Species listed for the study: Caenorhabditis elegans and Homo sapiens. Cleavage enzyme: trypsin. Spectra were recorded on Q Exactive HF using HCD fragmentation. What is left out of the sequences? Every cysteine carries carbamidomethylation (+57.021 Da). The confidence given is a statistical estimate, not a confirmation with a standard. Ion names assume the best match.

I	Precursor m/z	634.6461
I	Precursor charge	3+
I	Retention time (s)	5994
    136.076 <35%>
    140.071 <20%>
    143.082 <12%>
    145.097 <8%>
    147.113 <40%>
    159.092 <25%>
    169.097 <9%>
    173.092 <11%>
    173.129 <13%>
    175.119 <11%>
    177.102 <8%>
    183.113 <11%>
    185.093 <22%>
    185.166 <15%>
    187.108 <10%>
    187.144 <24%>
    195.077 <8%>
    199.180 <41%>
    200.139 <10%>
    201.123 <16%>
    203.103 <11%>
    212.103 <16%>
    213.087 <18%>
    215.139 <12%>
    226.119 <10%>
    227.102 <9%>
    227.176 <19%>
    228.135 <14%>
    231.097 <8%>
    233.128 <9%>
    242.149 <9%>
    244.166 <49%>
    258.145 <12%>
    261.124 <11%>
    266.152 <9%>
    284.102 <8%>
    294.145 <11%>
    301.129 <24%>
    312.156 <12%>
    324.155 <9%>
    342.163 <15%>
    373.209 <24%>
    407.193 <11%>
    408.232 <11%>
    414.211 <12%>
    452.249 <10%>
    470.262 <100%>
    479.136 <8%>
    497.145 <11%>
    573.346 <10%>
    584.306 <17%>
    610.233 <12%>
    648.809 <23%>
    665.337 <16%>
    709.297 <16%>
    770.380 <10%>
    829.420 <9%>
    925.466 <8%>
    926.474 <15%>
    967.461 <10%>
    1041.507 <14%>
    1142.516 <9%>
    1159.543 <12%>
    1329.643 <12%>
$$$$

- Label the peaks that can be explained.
  147.113: y1
373.209: y3
187.108: y3^2+
470.262: y4
584.306: y5
770.380: y6
1159.543: y9
648.809: y10^2+
231.097: b2
258.145: y2-H2O
452.249: y4-H2O
1142.516: y9-NH3
213.087: b2-H2O
312.156: b3-H2O
967.461: b8-H2O
203.103: a2
324.155: int(PPE)
414.211: int(IYH)
136.076: immonium Y
159.092: immonium W

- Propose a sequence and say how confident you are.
  ETVIYHQNFWNPPEK
Reliability: high, 99%

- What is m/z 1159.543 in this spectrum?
  Assignment for m/z 1159.543: y9, i.e. the last 9 residues (QNFWNPPEK), charge 1+.

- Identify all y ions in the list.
  y1, y3, y4, y5, y6, y9 and y10.

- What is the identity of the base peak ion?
  Ion y4 is the peak at m/z 470.262: the last 4 residues (PPEK), charge 1+.

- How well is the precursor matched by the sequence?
  Error +3.0 ppm vs. calculated m/z 634.6442.